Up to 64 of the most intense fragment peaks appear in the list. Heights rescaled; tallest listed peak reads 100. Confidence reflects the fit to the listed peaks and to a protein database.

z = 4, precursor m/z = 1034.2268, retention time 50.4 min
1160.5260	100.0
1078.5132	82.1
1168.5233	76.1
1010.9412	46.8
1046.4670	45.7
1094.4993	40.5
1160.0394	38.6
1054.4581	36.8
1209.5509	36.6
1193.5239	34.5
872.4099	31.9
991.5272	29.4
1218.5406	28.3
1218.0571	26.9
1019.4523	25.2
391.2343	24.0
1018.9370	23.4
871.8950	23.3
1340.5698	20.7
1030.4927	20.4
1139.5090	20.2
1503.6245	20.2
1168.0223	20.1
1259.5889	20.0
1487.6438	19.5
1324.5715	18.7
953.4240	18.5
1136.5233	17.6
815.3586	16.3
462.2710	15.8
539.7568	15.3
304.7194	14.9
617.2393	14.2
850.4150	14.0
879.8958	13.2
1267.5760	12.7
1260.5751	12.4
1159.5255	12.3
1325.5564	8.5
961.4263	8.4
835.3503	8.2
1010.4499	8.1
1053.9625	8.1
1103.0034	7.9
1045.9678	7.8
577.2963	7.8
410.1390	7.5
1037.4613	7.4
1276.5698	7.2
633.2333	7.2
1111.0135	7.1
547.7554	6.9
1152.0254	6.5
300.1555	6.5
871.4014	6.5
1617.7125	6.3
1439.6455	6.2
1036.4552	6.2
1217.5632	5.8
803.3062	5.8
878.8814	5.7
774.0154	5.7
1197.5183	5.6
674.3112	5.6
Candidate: TYLN(deam)GDHVTHPDFMLYDALDVVLYM(ox)DPMC(cam)LDAFPK
Posterior probability: 65%
Next best: TYLN(deam)GDHVTHPDFM(ox)LYDALDVVLYMDPMC(cam)LDAFPK (prob. 20%)
The doubt is over which residue is modified.
Ions assigned for the first candidate: 300.1555 (internal DAL), 391.2343 (y3), 462.2710 (y4), 539.7568 (y9++), 577.2963 (y5), 617.2393 (internal PMC(cam)LD), 774.0154 (b20+++), 815.3586 (b14++), 850.4150 (y7), 871.8950 (b15++), 953.4240 (b16++), 1010.9412 (b17++), 1019.4523 (b26+++), 1037.4613 (b18-H2O++), 1046.4670 (b18++), 1078.5132 (y9), 1094.4993 (b19-NH3++), 1103.0034 (b19++), 1139.5090 (b10), 1160.5260 (b20++), 1193.5239 (y10), 1218.5406 (b11-H2O), 1259.5889 (b22++), 1276.5698 (y11-CH4SO), 1340.5698 (y11), 1503.6245 (y12)

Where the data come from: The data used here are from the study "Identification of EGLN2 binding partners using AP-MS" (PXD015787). The sample comes from Homo sapiens. The sample: material: cell lysate GST pull-down; extract: GST affinity purification, tryptic peptides. Proteins were proteolysed with trypsin. The instrument in this experiment was Q Exactive; ions were fragmented by HCD.